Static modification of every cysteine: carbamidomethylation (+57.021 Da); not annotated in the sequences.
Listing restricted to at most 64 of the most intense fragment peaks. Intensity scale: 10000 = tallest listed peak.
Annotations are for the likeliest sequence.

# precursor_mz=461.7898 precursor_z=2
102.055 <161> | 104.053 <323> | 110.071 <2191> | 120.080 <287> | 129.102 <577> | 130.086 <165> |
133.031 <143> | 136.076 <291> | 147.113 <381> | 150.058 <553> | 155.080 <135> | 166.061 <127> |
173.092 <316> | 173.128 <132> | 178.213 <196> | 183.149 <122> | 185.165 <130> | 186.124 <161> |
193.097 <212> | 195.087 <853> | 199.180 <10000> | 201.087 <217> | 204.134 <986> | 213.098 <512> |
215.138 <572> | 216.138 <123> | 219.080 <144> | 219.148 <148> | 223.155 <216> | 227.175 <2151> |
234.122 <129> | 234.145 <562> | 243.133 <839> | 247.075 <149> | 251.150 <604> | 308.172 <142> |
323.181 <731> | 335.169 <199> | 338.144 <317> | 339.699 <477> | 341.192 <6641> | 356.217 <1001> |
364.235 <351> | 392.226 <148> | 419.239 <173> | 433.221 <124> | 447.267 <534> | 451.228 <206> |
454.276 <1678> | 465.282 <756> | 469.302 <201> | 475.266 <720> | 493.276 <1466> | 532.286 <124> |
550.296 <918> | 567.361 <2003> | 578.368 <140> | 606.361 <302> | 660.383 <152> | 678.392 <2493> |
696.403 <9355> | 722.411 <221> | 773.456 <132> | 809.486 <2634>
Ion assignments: y1 at 147.113, y2 at 204.134, y3 at 341.192, y4 at 454.276, y5 at 567.361, y6 at 696.403, y7 at 809.486, b2 at 227.175, b3 at 356.217, b4 at 469.302, y1-H2O at 129.102, y1-NH3 at 130.086, y2-H2O at 186.124, y3-H2O at 323.181, y6-H2O at 678.392, y6-H2O²⁺ at 339.699, a2 at 199.180, int. HG at 195.087, int. IE-CO at 215.138, int. IH-CO at 223.155, int. IE at 243.133, int. IH at 251.150, int. IHG at 308.172, int. LIH at 364.235, int. ELIH at 493.276, imm(E) at 102.055, imm(H) at 110.071
Top candidate: LIELIHGK (prob. 0.99)
Molecular formula: C43H75N11O11
Calculated mass: 921.5648 Da
Precursor mass error: +0.3 ppm
Share of listed intensity explained: 83%
Cleavages seen: 7 of 7
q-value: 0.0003
Observed mass: 921.565 Da

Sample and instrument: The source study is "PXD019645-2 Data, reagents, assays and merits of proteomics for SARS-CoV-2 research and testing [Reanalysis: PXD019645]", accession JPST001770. Digestion was done with trypsin. MS/MS acquired on Orbitrap Fusion Lumos.